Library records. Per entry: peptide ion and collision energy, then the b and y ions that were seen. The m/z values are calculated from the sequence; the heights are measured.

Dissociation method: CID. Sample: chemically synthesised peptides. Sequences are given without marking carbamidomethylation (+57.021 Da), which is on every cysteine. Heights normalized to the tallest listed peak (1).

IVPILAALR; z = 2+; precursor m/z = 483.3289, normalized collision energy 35
175.119: 0.01 <y1>
213.160: 0.09 <b2>
215.642: 0.01 <y4++>
272.184: 0.01 <y5++>
288.203: 0.01 <y2>
310.213: 0.01 <b3>
359.240: 0.01 <y3>
377.253: 1.00 <y7++>
423.297: 0.01 <b4>
426.787: 0.01 <y8++>
430.277: 0.01 <y4>
536.381: 0.01 <b5>
543.361: 0.02 <y5>
607.418: 0.01 <b6>
656.445: 0.01 <y6>
678.455: 0.01 <b7>
753.498: 0.32 <y7>
791.539: 0.01 <b8>
852.567: 0.01 <y8>

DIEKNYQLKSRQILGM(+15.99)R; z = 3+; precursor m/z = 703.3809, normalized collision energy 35
229.118: 0.05 <b2>
246.634: 0.01 <y4++>
303.176: 0.01 <y5++>
322.154: 0.01 <y2>
358.161: 0.03 <b3>
367.205: 0.01 <y6++>
379.176: 0.01 <y3>
382.185: 0.01 <b6++>
445.255: 0.01 <y7++>
446.214: 0.01 <b7++>
486.256: 0.04 <b4>
488.771: 0.07 <y8++>
492.260: 0.03 <y4>
502.756: 0.01 <b8++>
552.819: 0.08 <y9++>
566.803: 0.01 <b9++>
600.299: 0.37 <b5>
605.344: 0.02 <y5>
609.361: 0.12 <y10++>
610.320: 0.05 <b10++>
673.390: 0.13 <y11++>
688.370: 0.07 <b11++>
733.403: 0.03 <y6>
752.399: 0.03 <b12++>
754.922: 0.32 <y12++>
763.362: 0.02 <b6>
808.941: 0.07 <b13++>
811.943: 1.00 <y13++>
865.483: 0.04 <b14++>
875.991: 0.45 <y14++>
889.504: 0.01 <y7>
891.421: 0.03 <b7>
893.994: 0.02 <b15++>
940.512: 0.55 <y15++>
967.512: 0.06 <b16++>
976.536: 0.03 <y8>
1004.505: 0.02 <b8>
1104.631: 0.01 <y9>
1132.600: 0.02 <b9>
1217.715: 0.01 <y10>
1219.632: 0.01 <b10>
1375.733: 0.01 <b11>
1616.875: 0.01 <b13>

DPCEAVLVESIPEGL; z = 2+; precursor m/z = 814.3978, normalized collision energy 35
318.166: 0.03 <y3>
373.118: 0.04 <b3>
415.219: 1.00 <y4>
502.160: 0.05 <b4>
528.303: 0.08 <y5>
573.197: 0.10 <b5>
615.335: 0.21 <y6>
672.266: 0.39 <b6>
744.377: 0.74 <y7>
785.350: 0.87 <b7>
843.446: 0.22 <y8>
884.418: 0.85 <b8>
956.530: 0.44 <y9>
1013.461: 0.33 <b9>
1055.598: 0.12 <y10>
1100.493: 0.11 <b10>
1126.635: 0.08 <y11>
1213.577: 0.41 <b11>
1255.678: 0.09 <y12>
1310.630: 0.04 <b12>
1415.709: 0.01 <y13>
1439.672: 0.01 <b13>
1496.694: 0.03 <b14>
1512.761: 0.01 <y14>

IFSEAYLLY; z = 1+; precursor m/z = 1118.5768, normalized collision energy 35
348.192: 0.02 <b3>
408.249: 0.01 <y3>
477.234: 0.02 <b4>
548.271: 0.02 <b5>
571.313: 0.02 <y4>
642.350: 0.03 <y5>
711.335: 0.17 <b6>
771.392: 0.02 <y6>
824.419: 0.68 <b7>
858.424: 0.01 <y7>
937.503: 1.00 <b8>
1005.493: 0.01 <y8>

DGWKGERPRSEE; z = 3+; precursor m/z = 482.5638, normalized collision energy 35
148.060: 0.04 <y1>
173.056: 0.01 <b2>
244.119: 0.06 <b4++>
272.629: 0.01 <b5++>
277.103: 0.09 <y2>
309.148: 0.03 <y5++>
337.151: 0.01 <b6++>
359.135: 0.09 <b3>
387.199: 0.25 <y6++>
415.201: 0.30 <b7++>
451.720: 0.41 <y7++>
463.728: 0.08 <b8++>
480.231: 0.04 <y8++>
487.230: 0.03 <b4>
520.236: 0.01 <y4>
541.778: 0.01 <b9++>
544.251: 1.00 <b5>
544.278: 1.00 <y9++>
617.289: 0.20 <y5>
637.318: 0.31 <y10++>
649.815: 0.34 <b11++>
665.829: 0.24 <y11++>
673.294: 0.06 <b6>
773.390: 0.01 <y6>
902.433: 0.01 <y7>

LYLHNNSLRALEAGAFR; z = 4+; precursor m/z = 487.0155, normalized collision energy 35
161.597: 0.01 <y2++>
175.119: 0.02 <y1>
197.116: 0.02 <y3++>
225.627: 0.08 <y4++>
261.145: 0.12 <y5++>
264.152: 0.01 <b4++>
277.155: 0.18 <b2>
321.174: 0.01 <b5++>
322.187: 0.22 <y2>
325.666: 0.02 <y6++>
368.549: 0.01 <y10+++>
371.205: 0.01 <b9+++>
378.195: 0.04 <b6++>
382.208: 0.01 <y7++>
390.239: 0.03 <b3>
393.224: 0.14 <y3>
397.560: 0.01 <y11+++>
421.711: 0.07 <b7++>
432.579: 0.06 <b11+++>
435.574: 0.01 <y12+++>
450.246: 0.41 <y4>
473.588: 0.09 <y13+++>
475.593: 0.51 <b12+++>
478.253: 0.32 <b8++>
495.778: 0.06 <y9++>
499.272: 0.15 <b13+++>
518.279: 0.10 <b14+++>
519.274: 0.13 <y14+++>
521.283: 0.25 <y5>
527.298: 0.06 <b4>
552.320: 0.28 <y10++>
591.823: 0.08 <b10++>
595.836: 0.12 <y11++>
611.324: 1.00 <y16+++>
641.341: 0.01 <b5>
648.365: 0.13 <b11++>
650.326: 0.04 <y6>
652.857: 0.03 <y12++>
709.879: 0.06 <y13++>
712.886: 0.82 <b12++>
748.404: 0.21 <b13++>
755.383: 0.01 <b6>
763.410: 0.01 <y7>
776.915: 0.17 <b14++>
778.408: 0.05 <y14++>
834.447: 0.01 <y8>
842.416: 0.01 <b7>
955.500: 0.01 <b8>

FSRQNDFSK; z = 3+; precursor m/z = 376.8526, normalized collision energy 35
147.113: 0.04 <y1>
191.110: 0.01 <y3++>
196.108: 0.01 <b3++>
234.145: 0.10 <y2>
235.108: 0.06 <b2>
248.624: 0.02 <y4++>
260.137: 0.04 <b4++>
305.645: 0.01 <y5++>
317.159: 0.04 <b5++>
381.213: 0.08 <y3>
391.209: 0.02 <b3>
447.725: 0.21 <y7++>
448.206: 0.19 <b7++>
491.241: 1.00 <y8++>
491.723: 0.76 <b8++>
496.240: 0.33 <y4>
519.267: 0.03 <b4>
610.283: 0.05 <y5>
633.310: 0.01 <b5>
738.342: 0.01 <y6>
748.337: 0.01 <b6>
895.406: 0.01 <b7>

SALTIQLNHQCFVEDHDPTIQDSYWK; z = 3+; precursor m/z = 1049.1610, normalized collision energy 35
292.147: 0.01 <y4++>
333.192: 0.04 <y2>
373.208: 0.02 <b4>
470.232: 0.01 <y7++>
486.292: 0.03 <b5>
496.255: 0.03 <y3>
569.282: 0.01 <y9++>
583.287: 0.20 <y4>
614.351: 0.01 <b6>
695.325: 0.13 <y11++>
698.314: 0.05 <y5>
707.351: 0.01 <b12++>
727.435: 0.02 <b7>
752.839: 0.06 <y12++>
756.885: 0.02 <b13++>
817.360: 0.05 <y13++>
821.406: 0.02 <b14++>
826.373: 0.09 <y6>
841.478: 0.01 <b8>
866.894: 0.03 <y14++>
939.457: 0.05 <y7>
940.429: 0.08 <y15++>
947.449: 0.16 <b16++>
978.537: 0.06 <b9>
1004.963: 1.00 <b17++>
1020.444: 0.11 <y16++>
1040.505: 0.06 <y8>
1053.489: 0.01 <b18++>
1084.473: 0.04 <y17++>
1104.013: 0.02 <b19++>
1106.595: 0.06 <b10>
1137.557: 0.96 <y9>
1153.003: 0.18 <y18++>
1160.555: 0.12 <b20++>
1210.024: 0.28 <y19++>
1224.584: 0.06 <b21++>
1252.584: 0.21 <y10>
1266.566: 0.32 <y20++>
1266.626: 0.32 <b11>
1282.098: 0.48 <b22++>
1325.614: 0.07 <b23++>
1330.595: 0.17 <y21++>
1387.137: 0.15 <y22++>
1389.643: 0.12 <y11>
1407.145: 0.17 <b24++>
1413.694: 0.05 <b12>
1437.661: 0.12 <y23++>
1500.185: 0.15 <b25++>
1504.670: 0.05 <y12>
1512.763: 0.07 <b13>
1529.722: 0.01 <y25++>
1633.713: 0.03 <y13>
1641.805: 0.07 <b14>
1732.781: 0.01 <y14>
1756.832: 0.10 <b15>
1879.850: 0.01 <y15>
1893.891: 0.01 <b16>

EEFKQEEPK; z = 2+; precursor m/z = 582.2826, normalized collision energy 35
244.166: 0.85 <y2>
259.092: 0.07 <b2>
315.658: 0.01 <y5++>
373.208: 0.10 <y3>
379.706: 0.06 <y6++>
396.182: 0.01 <b6++>
406.161: 0.03 <b3>
453.240: 1.00 <y7++>
460.703: 0.01 <b7++>
502.251: 0.17 <y4>
509.230: 0.10 <b8++>
517.761: 0.15 <y8++>
630.309: 0.38 <y5>
662.314: 0.11 <b5>
758.404: 0.19 <y6>
791.357: 0.15 <b6>
905.473: 0.36 <y7>
920.400: 0.68 <b7>
1017.452: 0.04 <b8>
1034.515: 0.01 <y8>